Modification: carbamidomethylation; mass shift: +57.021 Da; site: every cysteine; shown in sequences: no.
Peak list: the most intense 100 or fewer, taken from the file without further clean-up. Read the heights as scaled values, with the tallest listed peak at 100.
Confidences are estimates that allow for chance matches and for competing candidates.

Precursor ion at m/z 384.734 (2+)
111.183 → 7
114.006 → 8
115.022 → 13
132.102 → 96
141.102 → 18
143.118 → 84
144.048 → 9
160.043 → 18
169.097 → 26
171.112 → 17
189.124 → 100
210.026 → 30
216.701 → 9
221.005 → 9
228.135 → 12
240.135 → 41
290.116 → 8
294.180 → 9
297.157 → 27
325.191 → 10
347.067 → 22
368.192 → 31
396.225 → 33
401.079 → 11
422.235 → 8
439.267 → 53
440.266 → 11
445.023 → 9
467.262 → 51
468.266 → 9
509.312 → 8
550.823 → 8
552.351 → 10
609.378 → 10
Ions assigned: 132.102 is y1, 189.124 is y2, 169.097 is b2, 240.135 is b3, 368.192 is b5, 467.262 is b6, 171.112 is y2-H2O, 141.102 is a2, 439.267 is a6, 228.135 is internal AGV, 297.157 is internal PAAG, 396.225 is internal PAAGV, 509.312 is internal PAAGVL, 440.266 is a6+i, 468.266 is b6+i
Rank 1: APAAGVLGL 0.99
PTMs: none | Cleavages seen: 6 of 8 | Precursor neutral mass: 767.453 Da | Peptide ends: one end was not made by the enzyme

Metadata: The digest was prepared with trypsin. Mass spectrometer: Q Exactive. Fragmentation method: HCD.